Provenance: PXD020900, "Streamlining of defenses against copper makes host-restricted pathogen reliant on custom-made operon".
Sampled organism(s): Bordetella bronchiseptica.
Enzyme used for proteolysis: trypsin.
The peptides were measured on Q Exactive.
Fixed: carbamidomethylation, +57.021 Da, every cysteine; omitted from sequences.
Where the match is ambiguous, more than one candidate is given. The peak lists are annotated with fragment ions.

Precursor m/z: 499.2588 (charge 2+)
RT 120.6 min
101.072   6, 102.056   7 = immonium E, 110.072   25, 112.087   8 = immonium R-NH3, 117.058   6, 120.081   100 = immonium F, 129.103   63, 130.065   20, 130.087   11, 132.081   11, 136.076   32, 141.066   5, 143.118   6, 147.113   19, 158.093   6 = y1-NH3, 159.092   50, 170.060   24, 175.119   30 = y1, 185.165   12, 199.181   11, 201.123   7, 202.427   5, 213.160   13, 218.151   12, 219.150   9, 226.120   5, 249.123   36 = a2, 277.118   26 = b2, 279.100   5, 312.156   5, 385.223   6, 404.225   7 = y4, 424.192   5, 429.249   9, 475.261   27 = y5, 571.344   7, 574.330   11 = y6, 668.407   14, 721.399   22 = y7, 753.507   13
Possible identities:
1) FEFVAATGR (prob. 0.99)
Modified residues: none | Formula: C46H68N12O13 | Error: +0.2 ppm | Share of listed intensity explained: 40% | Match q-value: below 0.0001 | Species: Bordetella bronchiseptica